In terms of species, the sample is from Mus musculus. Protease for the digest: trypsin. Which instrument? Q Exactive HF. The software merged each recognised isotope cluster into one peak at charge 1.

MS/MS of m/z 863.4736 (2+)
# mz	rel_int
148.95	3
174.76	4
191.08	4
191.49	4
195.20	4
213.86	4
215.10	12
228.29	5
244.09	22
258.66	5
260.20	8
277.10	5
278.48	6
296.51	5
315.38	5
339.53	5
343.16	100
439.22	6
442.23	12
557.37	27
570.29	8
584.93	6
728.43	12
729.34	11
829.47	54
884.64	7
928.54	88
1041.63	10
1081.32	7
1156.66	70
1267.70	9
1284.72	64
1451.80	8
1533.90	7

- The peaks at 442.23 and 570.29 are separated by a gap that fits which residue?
  With a residue mass of 128.06, glutamine (Q) matches the gap of 128.06.

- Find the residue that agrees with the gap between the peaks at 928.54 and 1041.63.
  Spacing 113.09 -> leucine or isoleucine (L/I), residue mass 113.08.

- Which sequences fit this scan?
  VDQVQDIVTGNPTVIK
Confidence: 0.99

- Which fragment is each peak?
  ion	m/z
b2	215.10
internal-DQ	244.09
y2	260.20
b3	343.16
b4	442.23
y5	557.37
b5	570.29
y7	728.43
y8	829.47
y9	928.54
y10	1041.63
y11	1156.66
y12-NH3	1267.70
y12	1284.72

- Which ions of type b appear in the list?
  b2, b3, b4 and b5.

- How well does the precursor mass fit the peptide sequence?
  The calculated value is m/z 863.4727, and the resulting error is +1.0 ppm.

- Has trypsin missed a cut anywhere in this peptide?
  It has none.

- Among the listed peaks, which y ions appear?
  y2, y5, y7, y8, y9, y10, y11 and y12.